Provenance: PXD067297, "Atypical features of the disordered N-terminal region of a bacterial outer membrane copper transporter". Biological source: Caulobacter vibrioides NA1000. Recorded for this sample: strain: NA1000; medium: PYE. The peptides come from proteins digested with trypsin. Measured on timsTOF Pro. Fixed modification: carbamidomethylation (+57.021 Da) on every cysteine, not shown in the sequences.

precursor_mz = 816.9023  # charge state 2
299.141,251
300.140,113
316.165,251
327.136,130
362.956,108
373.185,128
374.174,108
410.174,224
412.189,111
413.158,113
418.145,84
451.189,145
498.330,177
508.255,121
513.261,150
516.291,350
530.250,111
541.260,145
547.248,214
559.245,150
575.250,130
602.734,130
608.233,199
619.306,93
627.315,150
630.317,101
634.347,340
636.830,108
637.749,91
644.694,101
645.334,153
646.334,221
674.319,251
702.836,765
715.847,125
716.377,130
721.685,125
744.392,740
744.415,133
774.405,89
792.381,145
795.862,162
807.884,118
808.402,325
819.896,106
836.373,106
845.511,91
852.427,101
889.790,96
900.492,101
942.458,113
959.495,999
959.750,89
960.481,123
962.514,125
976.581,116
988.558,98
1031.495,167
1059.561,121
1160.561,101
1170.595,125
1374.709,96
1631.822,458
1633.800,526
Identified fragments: 516.291 = y5, 645.334 = y6 +E, 744.392 = y7 +V, 959.495 = y9 +SQ, 327.136 = b2 +YY, 575.250 = b4 +TF, 674.319 = b5 +V, 627.315 = y6-H2O, 942.458 = y9-NH3, 410.174 = b3-H2O, 299.141 = a2, 808.402 = prec-NH3^2+, 412.189 = int YTF
Best candidate: YYTFVSQVENGLGR
Chance of being right: 90%
PTMs: none; Calculated monoisotopic mass: 1631.7944 Da; Error: -2.6 ppm; Matched intensity: 33%; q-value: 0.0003; Source protein: HipB-family transcriptional regulator (CCNA_02157, A0A0H3C9Z6); Residues: 47-60; Taxon: Caulobacter vibrioides; Precursor neutral mass: 1631.790 Da; Order not shown by the fragments: T3-F4, S6-Q7, N10-R14